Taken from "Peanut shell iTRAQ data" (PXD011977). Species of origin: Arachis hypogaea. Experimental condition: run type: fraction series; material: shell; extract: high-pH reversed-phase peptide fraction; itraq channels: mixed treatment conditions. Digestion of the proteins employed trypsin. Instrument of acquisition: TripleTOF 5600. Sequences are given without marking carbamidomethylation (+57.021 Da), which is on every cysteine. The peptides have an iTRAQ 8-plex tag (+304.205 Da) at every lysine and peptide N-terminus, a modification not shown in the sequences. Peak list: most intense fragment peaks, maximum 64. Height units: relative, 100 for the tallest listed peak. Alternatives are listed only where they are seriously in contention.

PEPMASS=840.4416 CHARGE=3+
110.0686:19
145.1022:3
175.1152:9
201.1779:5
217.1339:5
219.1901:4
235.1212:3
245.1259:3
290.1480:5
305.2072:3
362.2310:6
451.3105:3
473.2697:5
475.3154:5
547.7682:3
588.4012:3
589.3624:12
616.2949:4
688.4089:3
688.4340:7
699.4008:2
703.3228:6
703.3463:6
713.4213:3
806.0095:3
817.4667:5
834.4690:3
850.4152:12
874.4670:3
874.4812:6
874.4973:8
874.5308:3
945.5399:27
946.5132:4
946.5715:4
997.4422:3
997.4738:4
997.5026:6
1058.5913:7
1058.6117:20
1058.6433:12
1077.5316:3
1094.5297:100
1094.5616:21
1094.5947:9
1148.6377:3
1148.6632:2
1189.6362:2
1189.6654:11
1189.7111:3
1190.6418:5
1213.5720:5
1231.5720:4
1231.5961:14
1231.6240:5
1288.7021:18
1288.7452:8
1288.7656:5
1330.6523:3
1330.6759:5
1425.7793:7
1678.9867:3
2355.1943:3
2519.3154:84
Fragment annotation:
y2	290.1480
y7	703.3463
y8	850.4152
y9	997.4738
y10	1094.5297
y10++	547.7682
y11	1231.5961
y11++	616.2949
y12	1330.6523
b1	362.2310
b2	475.3154
b3	589.3624
b4	688.4340
b5	817.4667
b6	874.4973
b7	945.5399
b8	1058.6117
b9	1189.6654
b10	1288.7021
b11	1425.7793
y11-H2O	1213.5720
precursor	2519.3154
HP internal	235.1212
immonium H	110.0686
Best match: GINVEGAIMVHPFFGGLGEDR (99%)
Modifications: only the fixed ones | Calculated monoisotopic mass: 2518.2945 Da | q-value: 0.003 | Precursor neutral mass: 2518.303 Da | Peptide ends: one end was not made by the enzyme | Order not fixed by the main ion series: G15-E19, D20-R21